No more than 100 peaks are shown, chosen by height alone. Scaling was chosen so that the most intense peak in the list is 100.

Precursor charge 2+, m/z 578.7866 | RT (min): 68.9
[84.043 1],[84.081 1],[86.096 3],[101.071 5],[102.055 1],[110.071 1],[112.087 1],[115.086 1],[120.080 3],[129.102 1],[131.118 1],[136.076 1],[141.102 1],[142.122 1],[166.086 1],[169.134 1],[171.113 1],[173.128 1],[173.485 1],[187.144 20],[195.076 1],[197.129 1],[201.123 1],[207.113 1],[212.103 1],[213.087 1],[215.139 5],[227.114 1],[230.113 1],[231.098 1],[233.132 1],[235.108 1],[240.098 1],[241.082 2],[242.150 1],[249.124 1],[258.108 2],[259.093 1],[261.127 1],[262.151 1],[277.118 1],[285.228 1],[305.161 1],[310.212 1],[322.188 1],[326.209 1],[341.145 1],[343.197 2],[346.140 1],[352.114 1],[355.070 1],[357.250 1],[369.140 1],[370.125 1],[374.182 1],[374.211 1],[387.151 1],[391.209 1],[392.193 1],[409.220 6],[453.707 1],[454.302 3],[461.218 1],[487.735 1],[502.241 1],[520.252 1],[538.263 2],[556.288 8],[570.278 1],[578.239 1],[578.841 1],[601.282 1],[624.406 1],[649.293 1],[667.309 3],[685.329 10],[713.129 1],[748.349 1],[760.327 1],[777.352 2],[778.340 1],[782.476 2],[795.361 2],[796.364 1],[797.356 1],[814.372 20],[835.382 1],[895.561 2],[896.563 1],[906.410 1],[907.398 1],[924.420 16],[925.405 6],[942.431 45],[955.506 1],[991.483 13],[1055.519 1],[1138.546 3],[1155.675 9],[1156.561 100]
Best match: TLQEEFSRF
Reliability: confident
Also possible: n/a
Formula: C52H77N13O17
Calculated monoisotopic mass: 1155.5560 Da
Error: +2.3 ppm
Intensity explained: 83%
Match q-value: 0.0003
Protein: Dynamin-like GTPase OPA1, mitochondrial (OPA1, O60313)
Residues: 676-684
Protein's organism: Homo sapiens
Neutral mass: 1155.559 Da
Residues whose order the peaks leave open: none
Fragment matches:
- y1, 166.09
- y2, 322.19
- y3, 409.22
- y4, 556.29
- y5, 685.33
- y6, 814.37
- y7, 942.43
- y8, 1055.52
- b2, 215.14
- b3, 343.20
- b5, 601.28
- b6, 748.35
- b7, 835.38
- b8, 991.48
- y2-17, 305.16
- y3-18, 391.21
- y3-17, 392.19
- y7-18, 924.42
- y7-17, 925.41
- b2-18, 197.13
- b8-17^2, 487.74
- a2, 187.14
- precursor, 1156.56
- internal-FS-28, 207.11
- internal-QE-28, 230.11
- internal-EE-28, 231.10
- internal-FS, 235.11
- internal-QE-18, 240.10
- internal-EE-18, 241.08
- internal-LQ, 242.15
- internal-EF-28, 249.12
- internal-QE, 258.11
- internal-EE, 259.09
- internal-EF, 277.12
- internal-QEE-18, 369.14
- internal-QEE, 387.15
- internal-EFSR, 520.25
- imm L/I, 86.10
- imm Q, 101.07
- imm E, 102.06
- imm R-17, 112.09
- imm F, 120.08

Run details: Sample organism: Homo sapiens. The sample: run type: fraction series; strain: SK-N-MC expressing HLA-A*02:01; material: cells; health: Ewing sarcoma; treatment: untreated; extract: HLA class I peptides (bb7.2 immunoprecipitation); fraction: 5. No protease was added before measurement. Instrument of acquisition: Orbitrap Fusion.